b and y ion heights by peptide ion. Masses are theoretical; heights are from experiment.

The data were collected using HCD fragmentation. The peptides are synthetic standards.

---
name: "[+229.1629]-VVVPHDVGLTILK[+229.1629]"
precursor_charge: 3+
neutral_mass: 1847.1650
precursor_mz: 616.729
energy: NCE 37
Mz: [329.239, 376.276, 381.247, 428.307, 438.761, 488.295, 489.360, 516.806, 527.375, 573.348, 602.444, 623.871, 624.428, 661.406, 703.492, 761.487, 816.576, 873.597, 876.514, 972.665, 1087.692]
rel_int: [4.0, 25.0, 22.0, 17.0, 100.0, 16.0, 36.0, 48.0, 71.0, 5.0, 20.0, 2.0, 4.0, 1.0, 31.0, 3.0, 8.0, 25.0, 3.0, 8.0, 5.0]
ann: ["b1", "y1", "b5^2+", "b2", "b6^2+", "b7^2+", "y2", "b8^2+", "b3", "b9^2+", "y3", "b10^2+", "b4", "y10^2+", "y4", "b5", "y5", "y6", "b6", "y7", "y8"]

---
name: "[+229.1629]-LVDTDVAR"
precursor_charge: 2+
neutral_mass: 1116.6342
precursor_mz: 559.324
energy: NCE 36
Mz: [175.119, 246.156, 343.254, 345.224, 442.323, 460.251, 557.350, 561.299, 658.397, 676.326, 773.424, 775.394, 872.493, 943.530]
rel_int: [46.0, 5.0, 22.0, 79.0, 12.0, 2.0, 48.0, 53.0, 6.0, 9.0, 100.0, 19.0, 20.0, 13.0]
ann: ["y1", "y2", "b1", "y3", "b2", "y4", "b3", "y5", "b4", "y6", "b5", "y7", "b6", "b7"]

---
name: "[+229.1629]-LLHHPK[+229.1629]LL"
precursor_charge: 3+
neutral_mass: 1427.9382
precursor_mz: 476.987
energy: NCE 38
Mz: [132.102, 245.186, 297.202, 343.254, 350.252, 365.732, 414.258, 418.781, 456.338, 593.397, 602.444, 699.497, 730.456, 836.556]
rel_int: [3.0, 5.0, 5.0, 31.0, 7.0, 8.0, 2.0, 6.0, 86.0, 100.0, 17.0, 85.0, 8.0, 2.0]
ann: ["y1", "y2", "b3^2+", "b1", "y4^2+", "b4^2+", "b5^2+", "y5^2+", "b2", "b3", "y3", "y4", "b4", "y5"]

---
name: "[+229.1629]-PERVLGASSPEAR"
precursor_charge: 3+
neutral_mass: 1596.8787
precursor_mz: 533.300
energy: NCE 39
Mz: [175.119, 236.629, 246.156, 306.687, 356.221, 375.199, 412.763, 441.274, 456.266, 472.251, 476.793, 520.309, 559.283, 563.825, 571.817, 612.367, 646.315, 676.872, 712.391, 717.353, 774.374, 887.458, 986.527, 1126.642]
rel_int: [42.0, 7.0, 100.0, 24.0, 3.0, 3.0, 4.0, 4.0, 12.0, 19.0, 5.0, 14.0, 10.0, 41.0, 10.0, 6.0, 17.0, 55.0, 17.0, 9.0, 32.0, 12.0, 6.0, 3.0]
ann: ["y1", "y4^2+", "y2", "b3^2+", "b4^2+", "y3", "b5^2+", "b6^2+", "b2", "y4", "b7^2+", "b8^2+", "y5", "b9^2+", "y11^2+", "b3", "y6", "b11^2+", "b12^2+", "y7", "y8", "y9", "y10", "b9"]

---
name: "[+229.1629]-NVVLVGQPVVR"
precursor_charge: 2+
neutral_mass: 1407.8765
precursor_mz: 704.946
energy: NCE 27
Mz: [175.119, 274.187, 344.213, 443.282, 470.309, 542.350, 598.367, 754.502, 811.524, 867.541, 939.582, 966.609, 1065.678, 1135.704, 1234.772]
rel_int: [65.0, 5.0, 70.0, 100.0, 31.0, 68.0, 6.0, 59.0, 6.0, 34.0, 31.0, 40.0, 17.0, 4.0, 8.0]
ann: ["y1", "y2", "b1", "b2", "y4", "b3", "y5", "b5", "b6", "y8", "b7", "y9", "y10", "b9", "b10"]

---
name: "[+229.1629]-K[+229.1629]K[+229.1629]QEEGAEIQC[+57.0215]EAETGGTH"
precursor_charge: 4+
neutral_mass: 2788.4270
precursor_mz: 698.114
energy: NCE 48
Mz: [129.066, 156.077, 257.124, 294.218, 314.146, 358.253, 371.167, 401.267, 444.281, 463.289, 472.215, 472.847, 486.968, 529.982, 536.876, 567.677, 587.428, 601.258, 601.397, 665.919, 672.295, 694.429, 729.948, 794.469, 801.337, 851.011]
rel_int: [10.0, 100.0, 17.0, 1.0, 10.0, 2.0, 15.0, 6.0, 11.0, 21.0, 14.0, 3.0, 12.0, 16.0, 4.0, 2.0, 8.0, 3.0, 9.0, 14.0, 4.0, 23.0, 17.0, 23.0, 1.0, 2.0]
ann: ["y2^2+", "y1", "y2", "b1^2+", "y3", "b3^3+", "y4", "b4^3+", "b5^3+", "b6^3+", "y5", "b2^2+", "b7^3+", "b8^3+", "b3^2+", "b9^3+", "b1", "y6", "b4^2+", "b5^2+", "y7", "b6^2+", "b7^2+", "b8^2+", "y8", "b9^2+"]

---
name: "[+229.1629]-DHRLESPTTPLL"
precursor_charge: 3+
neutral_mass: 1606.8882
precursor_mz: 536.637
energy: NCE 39
Mz: [132.102, 245.186, 319.682, 342.239, 345.197, 440.746, 482.256, 484.262, 532.788, 583.312, 633.836, 682.362, 738.904, 1064.569]
rel_int: [52.5, 15.3, 10.2, 20.3, 100.0, 35.6, 6.8, 79.6, 13.6, 45.8, 71.2, 8.5, 8.5, 5.1]
ann: ["y1", "y2", "b3^2+", "y3", "b1", "b5^2+", "b2", "b6^2+", "b7^2+", "b8^2+", "b9^2+", "b10^2+", "b11^2+", "b7"]

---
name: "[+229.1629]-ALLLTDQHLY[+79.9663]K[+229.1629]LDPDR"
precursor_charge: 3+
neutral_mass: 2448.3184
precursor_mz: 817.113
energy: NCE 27
Mz: [175.119, 301.207, 387.199, 414.291, 502.226, 527.375, 561.329, 617.871, 640.460, 733.374, 797.403, 856.534, 961.982, 974.557, 984.593, 1032.071, 1138.111]
rel_int: [17.0, 3.0, 100.0, 3.0, 2.0, 2.0, 5.0, 2.0, 2.0, 4.0, 15.0, 17.0, 3.0, 2.0, 2.0, 94.0, 13.0]
ann: ["y1", "b1", "y3", "b2", "y4", "b3", "b8^2+", "b9^2+", "b4", "y9^2+", "y10^2+", "b6", "y13^2+", "b12^2+", "b7", "b13^2+", "b15^2+"]

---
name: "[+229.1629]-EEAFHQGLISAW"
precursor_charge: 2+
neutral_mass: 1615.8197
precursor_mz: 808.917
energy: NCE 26
Mz: [205.097, 276.134, 363.166, 476.250, 486.243, 488.255, 514.754, 559.292, 571.296, 627.838, 646.356, 671.354, 706.361, 706.872, 774.414, 843.420, 911.473, 971.478, 1028.500, 1141.584, 1254.668]
rel_int: [4.0, 2.0, 2.0, 2.0, 19.0, 2.0, 51.0, 3.0, 100.0, 78.0, 1.0, 39.0, 16.0, 34.0, 5.0, 25.0, 4.0, 12.0, 4.0, 9.0, 4.0]
ann: ["y1", "y2", "y3", "y4", "b6^2+", "b2", "b7^2+", "b3", "b8^2+", "b9^2+", "y6", "b10^2+", "b4", "b11^2+", "y7", "b5", "y8", "b6", "b7", "b8", "b9"]